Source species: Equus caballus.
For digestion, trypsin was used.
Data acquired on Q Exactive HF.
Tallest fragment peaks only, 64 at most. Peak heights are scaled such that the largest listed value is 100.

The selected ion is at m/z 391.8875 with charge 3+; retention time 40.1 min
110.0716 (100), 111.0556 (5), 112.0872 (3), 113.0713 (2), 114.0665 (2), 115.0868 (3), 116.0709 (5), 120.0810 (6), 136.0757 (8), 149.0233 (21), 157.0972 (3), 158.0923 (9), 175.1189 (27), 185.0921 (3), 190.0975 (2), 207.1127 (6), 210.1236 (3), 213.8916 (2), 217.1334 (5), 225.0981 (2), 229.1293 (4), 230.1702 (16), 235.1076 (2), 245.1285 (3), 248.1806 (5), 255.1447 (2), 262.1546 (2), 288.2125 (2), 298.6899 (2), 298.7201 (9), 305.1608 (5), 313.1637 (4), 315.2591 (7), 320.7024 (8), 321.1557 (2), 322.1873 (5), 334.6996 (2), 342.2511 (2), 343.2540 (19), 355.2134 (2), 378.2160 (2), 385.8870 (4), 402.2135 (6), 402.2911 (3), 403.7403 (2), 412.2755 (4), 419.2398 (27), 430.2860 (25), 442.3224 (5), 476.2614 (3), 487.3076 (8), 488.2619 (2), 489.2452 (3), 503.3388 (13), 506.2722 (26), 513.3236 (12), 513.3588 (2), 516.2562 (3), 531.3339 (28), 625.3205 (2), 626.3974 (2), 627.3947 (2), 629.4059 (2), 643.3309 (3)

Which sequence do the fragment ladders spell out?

A neutral mass of 1172.641 Da follows from the precursor at m/z 391.8875 with charge 3+.

Take water plus a proton (19.018) as the start and read the y series from the C-terminus:
y1 175.1189: +156.1011 = R
y2 322.1873: +147.0684 = F
y3 419.2398: +97.0525 = P
y4 506.2722: +87.0324 = S
y5 643.3309: +137.0587 = H
Spacing between the final y ion and MH+: 530.32 = a stretch of undetermined residues

The b series is read from the N-terminus and starts from a proton (1.007):
b1 343.2540: +342.2467 = L/I with the terminal +229.16
b2 430.2860: +87.0320 = S
b3 531.3339: +101.0479 = T

With a calculated mass of 1172.650 Da, [TMT6plex]-LSTHSPFR is the matched peptide. The masses do not tell L from I, so that choice is not read from the ladders.

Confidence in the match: 0.99
Peak assignments:
* 110.0716 = imm(H)
* 112.0872 = imm(R-NH3)
* 120.0810 = imm(F)
* 157.0972 = int. SP-CO
* 158.0923 = y1-NH3
* 175.1189 = y1
* 185.0921 = int. SP
* 210.1236 = y3^2
* 225.0981 = int. HS
* 230.1702 = intact tag
* 245.1285 = y4-NH3^2
* 305.1608 = y2-NH3
* 313.1637 = y5-H2O^2
* 315.2591 = a1
* 322.1873 = y2
* 334.6996 = b4^2
* 343.2540 = b1
* 378.2160 = b5^2
* 385.8870 = prec-H2O^3
* 402.2135 = y3-NH3
* 402.2911 = a2
* 412.2755 = b2-H2O
* 419.2398 = y3
* 430.2860 = b2
* 488.2619 = y4-H2O
* 489.2452 = y4-NH3
* 503.3388 = a3
* 506.2722 = y4
* 513.3236 = b3-H2O
* 531.3339 = b3
* 625.3205 = y5-H2O
* 643.3309 = y5